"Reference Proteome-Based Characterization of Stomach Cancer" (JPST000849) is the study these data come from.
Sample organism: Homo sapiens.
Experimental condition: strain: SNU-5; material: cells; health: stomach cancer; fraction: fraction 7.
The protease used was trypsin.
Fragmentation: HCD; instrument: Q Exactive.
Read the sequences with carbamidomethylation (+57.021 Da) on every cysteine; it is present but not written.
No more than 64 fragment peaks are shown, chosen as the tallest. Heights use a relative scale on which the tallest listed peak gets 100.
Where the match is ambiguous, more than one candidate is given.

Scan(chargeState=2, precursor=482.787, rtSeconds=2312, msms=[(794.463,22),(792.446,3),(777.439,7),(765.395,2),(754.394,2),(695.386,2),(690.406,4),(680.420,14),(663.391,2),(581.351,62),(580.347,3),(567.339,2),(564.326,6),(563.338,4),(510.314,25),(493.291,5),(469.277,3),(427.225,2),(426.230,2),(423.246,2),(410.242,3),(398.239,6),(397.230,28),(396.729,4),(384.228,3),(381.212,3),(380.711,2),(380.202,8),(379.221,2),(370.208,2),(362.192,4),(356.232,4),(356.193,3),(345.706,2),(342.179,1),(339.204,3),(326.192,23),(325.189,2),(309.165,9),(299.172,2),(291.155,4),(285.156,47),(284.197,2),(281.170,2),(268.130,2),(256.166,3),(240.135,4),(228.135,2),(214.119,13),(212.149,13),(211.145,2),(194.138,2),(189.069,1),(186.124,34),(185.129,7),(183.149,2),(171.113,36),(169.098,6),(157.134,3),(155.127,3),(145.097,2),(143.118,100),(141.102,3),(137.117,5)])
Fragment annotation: 155.127 = y1 +K[Label:13C(6)15N(2)]; 212.149 = y2 +G; 326.192 = y3 +N; 397.230 = y4 +A; 510.314 = y5 +L; 581.351 = y6 +A; 680.420 = y7 +V; 794.463 = y8 +N; 171.113 = b2 +GI; 285.156 = b3 +N; 384.228 = b4 +V; 137.117 = y1-H2O; 194.138 = y2-H2O; 309.165 = y3-NH3; 379.221 = y4-H2O; 380.202 = y4-NH3; 493.291 = y5-NH3; 564.326 = y6-NH3; 663.391 = y7-NH3; 777.439 = y8-NH3; 268.130 = b3-NH3; 792.446 = b9-H2O; 143.118 = a2; 356.232 = a4; 157.134 = internal AL-CO; 185.129 = internal AL; 186.124 = internal NV-CO; 214.119 = internal NV; 228.135 = internal IN; 256.166 = internal ALA; 284.197 = internal VAL; 299.172 = internal LAN; 356.193 = internal LANG; 370.208 = internal ALAN; 398.239 = internal INVA
Match: GINVALANGK[Label:13C(6)15N(2)]
P(correct): 99%
Modifications: a heavy SILAC label on K10
Share of listed intensity explained: 87%
Cleavages seen: 8 of 9
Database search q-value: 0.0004
Observed mass: 963.559 Da